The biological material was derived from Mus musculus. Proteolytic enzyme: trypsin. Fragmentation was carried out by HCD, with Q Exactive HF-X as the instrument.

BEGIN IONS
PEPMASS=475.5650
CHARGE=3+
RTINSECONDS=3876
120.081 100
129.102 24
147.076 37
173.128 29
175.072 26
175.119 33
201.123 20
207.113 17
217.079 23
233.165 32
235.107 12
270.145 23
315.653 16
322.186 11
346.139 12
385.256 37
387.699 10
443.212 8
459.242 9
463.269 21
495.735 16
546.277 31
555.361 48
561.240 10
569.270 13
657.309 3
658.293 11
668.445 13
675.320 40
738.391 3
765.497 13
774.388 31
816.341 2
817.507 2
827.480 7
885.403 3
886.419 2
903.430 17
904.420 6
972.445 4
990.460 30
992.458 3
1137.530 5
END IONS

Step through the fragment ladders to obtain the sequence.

For precursor m/z 475.5650 and charge 3+: neutral mass 1423.673 Da.

y ladder, starting at 19.018 for water plus a proton, read from the C-terminus:
y1 175.119: +156.101 = R
y2 322.186: +147.067 = F
y3 459.242: +137.056 = H
y4 546.277: +87.035 = S
y5 675.320: +129.043 = E
y6 774.388: +99.068 = V
y7 903.430: +129.042 = E
y8 990.460: +87.030 = S
y9 1137.530: +147.070 = F
The last y ion falls 287.15 short of MH+, which corresponds to maybe M + R; order not shown

Sequence with mass gaps: [287.15]FSEVESHFR.

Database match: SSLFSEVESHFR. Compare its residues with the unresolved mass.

287.15 = SSL (calculated 287.148)
Peptide mass: 1423.673 Da (calculated).

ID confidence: 99%
Peak assignments:
ion	m/z
immonium F	120.081
y5	675.320
a2	147.076
y1	175.119
y6	774.388
y4	546.277
y8	990.460
int SL-CO	173.128
b2	175.072
b3-H2O	270.145
int SE	217.079
int SL	201.123
y7	903.430
int FS-CO	207.113
y8 2+	495.735
y9 2+	569.270
int FS	235.107
y2	322.186
y5-NH3	658.293
y6 2+	387.699
y3	459.242
y7-H2O 2+	443.212
y9	1137.530
y8-H2O	972.445
y5-H2O	657.309